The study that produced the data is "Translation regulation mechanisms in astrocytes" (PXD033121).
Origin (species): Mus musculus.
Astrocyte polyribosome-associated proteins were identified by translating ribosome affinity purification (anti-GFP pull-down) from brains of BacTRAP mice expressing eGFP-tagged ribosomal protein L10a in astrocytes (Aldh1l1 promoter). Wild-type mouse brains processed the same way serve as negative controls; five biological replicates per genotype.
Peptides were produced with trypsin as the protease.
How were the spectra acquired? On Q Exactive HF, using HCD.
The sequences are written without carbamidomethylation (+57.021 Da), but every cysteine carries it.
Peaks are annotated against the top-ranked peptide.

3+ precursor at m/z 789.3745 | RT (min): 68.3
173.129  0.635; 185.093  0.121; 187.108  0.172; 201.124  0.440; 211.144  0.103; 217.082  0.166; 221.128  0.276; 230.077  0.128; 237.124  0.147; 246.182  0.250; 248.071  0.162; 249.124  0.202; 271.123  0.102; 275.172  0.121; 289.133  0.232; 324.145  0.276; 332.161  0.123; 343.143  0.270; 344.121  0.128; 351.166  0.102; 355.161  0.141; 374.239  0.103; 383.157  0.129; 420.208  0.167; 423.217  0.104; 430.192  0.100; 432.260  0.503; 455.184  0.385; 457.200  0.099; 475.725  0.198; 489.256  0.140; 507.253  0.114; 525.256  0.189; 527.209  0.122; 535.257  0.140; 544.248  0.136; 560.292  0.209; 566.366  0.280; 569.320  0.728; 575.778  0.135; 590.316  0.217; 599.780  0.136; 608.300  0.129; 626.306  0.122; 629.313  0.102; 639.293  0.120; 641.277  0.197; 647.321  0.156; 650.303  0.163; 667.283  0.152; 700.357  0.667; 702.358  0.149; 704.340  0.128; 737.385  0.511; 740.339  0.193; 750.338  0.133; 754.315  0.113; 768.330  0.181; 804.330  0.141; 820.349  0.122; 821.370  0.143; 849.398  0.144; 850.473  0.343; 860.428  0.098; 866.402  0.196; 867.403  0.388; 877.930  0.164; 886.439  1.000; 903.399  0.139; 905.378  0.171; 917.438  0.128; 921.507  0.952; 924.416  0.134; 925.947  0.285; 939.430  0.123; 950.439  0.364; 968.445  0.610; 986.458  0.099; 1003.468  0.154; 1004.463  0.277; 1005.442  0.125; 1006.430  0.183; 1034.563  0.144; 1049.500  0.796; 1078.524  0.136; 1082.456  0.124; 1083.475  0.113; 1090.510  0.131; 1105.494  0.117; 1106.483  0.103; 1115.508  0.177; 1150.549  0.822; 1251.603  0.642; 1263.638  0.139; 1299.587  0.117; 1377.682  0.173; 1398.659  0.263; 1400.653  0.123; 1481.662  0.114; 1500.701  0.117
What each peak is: 173.129 [a2+] | 201.124 [b2+] | 221.128 [internal TF-CO] | 246.182 [y2+] | 248.071 [internal SC] | 249.124 [internal TF] | 289.133 [internal CK] | 324.145 [internal HW] | 343.143 [b3-H2O+] | 423.217 [internal HWV] | 432.260 [y3+] | 455.184 [internal WMH] | 475.725 [b9-H2O++] | 489.256 [b4+] | 525.256 [y7++] | 560.292 [b5+] | 569.320 [y4+] | 575.778 [y8++] | 599.780 [b11-H2O++] | 626.306 [y9++] | 629.313 [b6-H2O+] | 647.321 [b6+] | 650.303 [b12-H2O++] | 700.357 [y5+] | 704.340 [b7+] | 849.398 [b8-H2O+] | 867.403 [b8+] | 886.439 [y6+] | 939.430 [y15++] | 950.439 [b9-H2O+] | 968.445 [b9+] | 1003.468 [y16++] | 1049.500 [y7+] | 1115.508 [b10+] | 1150.549 [y8+] | 1251.603 [y9+] | 1299.587 [b12-H2O+] | 1398.659 [y10+]
Match: LSCKASGYTFTTYWMHWVK
Match confidence: 99%
PTMs: only the fixed ones
Elemental formula: C111H156N26O28S2
Calculated mass: 2365.1024 Da
Mass error: -0.3 ppm
Intensity explained: 55%
Bond coverage: 16 of 18
Residues whose order the peaks leave open: L1-S2, V18-K19